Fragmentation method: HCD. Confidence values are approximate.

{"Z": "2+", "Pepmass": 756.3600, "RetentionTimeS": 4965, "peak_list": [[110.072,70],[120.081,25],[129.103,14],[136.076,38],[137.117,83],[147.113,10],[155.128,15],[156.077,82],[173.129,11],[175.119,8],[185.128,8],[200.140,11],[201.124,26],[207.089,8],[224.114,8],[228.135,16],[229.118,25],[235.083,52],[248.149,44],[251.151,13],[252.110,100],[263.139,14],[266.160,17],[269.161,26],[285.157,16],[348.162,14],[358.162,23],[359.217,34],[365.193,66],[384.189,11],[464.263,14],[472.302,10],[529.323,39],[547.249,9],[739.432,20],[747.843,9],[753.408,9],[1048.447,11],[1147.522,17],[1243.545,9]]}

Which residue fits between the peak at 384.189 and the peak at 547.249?
The distance between the peaks is 163.060, which fits the residue mass of tyrosine (Y), 163.063.

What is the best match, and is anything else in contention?
NHLVNMQQYDLH (99%)

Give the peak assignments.
b2 at 252.110 | y1 at 156.077 | imm. H at 110.072 | b3 at 365.193 | b2-NH3 at 235.083 | imm. Y at 136.076 | y2 at 269.161 | int. DL-CO at 201.124 | int. DL at 229.118 | y9 at 1147.522 | b4 at 464.263 | y2-H2O at 251.151 | y8 at 1048.447 | y3 at 384.189 | y4 at 547.249 | b10 at 1243.545 | prec-NH3^2+ at 747.843 | a2 at 224.114

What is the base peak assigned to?
The identity of the m/z 252.110 peak is b2: the first 2 residues (NH), charge 1+.